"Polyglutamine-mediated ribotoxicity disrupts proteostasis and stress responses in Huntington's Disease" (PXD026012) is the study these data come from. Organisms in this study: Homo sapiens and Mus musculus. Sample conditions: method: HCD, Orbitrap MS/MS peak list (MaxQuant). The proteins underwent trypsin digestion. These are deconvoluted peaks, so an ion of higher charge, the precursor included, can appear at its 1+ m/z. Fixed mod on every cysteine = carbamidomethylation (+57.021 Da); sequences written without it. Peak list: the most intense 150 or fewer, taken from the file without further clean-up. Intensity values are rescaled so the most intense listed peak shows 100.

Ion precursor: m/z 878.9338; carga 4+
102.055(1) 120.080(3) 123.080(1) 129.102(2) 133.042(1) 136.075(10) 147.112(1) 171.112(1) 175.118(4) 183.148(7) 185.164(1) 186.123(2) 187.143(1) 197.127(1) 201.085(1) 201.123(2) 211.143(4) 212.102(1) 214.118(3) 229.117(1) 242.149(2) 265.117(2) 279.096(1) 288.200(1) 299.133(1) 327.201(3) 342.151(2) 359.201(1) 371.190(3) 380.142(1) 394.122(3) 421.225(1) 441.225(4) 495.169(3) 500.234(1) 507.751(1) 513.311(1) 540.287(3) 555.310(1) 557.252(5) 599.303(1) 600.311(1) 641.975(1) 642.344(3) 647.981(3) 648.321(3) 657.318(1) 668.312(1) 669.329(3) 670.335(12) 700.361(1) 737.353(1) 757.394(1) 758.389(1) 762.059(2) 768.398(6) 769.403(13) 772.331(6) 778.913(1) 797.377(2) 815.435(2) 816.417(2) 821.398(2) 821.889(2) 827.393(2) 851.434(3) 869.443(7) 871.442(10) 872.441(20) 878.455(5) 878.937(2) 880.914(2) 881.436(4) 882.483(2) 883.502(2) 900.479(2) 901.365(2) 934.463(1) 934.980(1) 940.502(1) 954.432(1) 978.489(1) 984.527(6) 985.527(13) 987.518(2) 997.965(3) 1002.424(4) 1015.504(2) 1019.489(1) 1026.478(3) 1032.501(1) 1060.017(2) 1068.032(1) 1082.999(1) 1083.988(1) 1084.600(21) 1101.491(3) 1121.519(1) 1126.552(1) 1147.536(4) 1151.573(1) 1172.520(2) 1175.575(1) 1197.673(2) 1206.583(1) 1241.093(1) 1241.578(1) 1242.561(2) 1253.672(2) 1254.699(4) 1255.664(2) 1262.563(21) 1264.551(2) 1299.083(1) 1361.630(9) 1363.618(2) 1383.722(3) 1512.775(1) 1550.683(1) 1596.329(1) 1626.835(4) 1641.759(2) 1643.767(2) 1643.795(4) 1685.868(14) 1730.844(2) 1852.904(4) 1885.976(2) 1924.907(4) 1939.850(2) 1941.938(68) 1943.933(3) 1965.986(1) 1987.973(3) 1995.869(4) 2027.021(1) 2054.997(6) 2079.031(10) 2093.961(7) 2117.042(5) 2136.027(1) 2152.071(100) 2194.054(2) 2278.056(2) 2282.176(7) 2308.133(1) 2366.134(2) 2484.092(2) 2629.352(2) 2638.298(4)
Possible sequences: no peptide assigned
Neutral mass: 3511.706 Da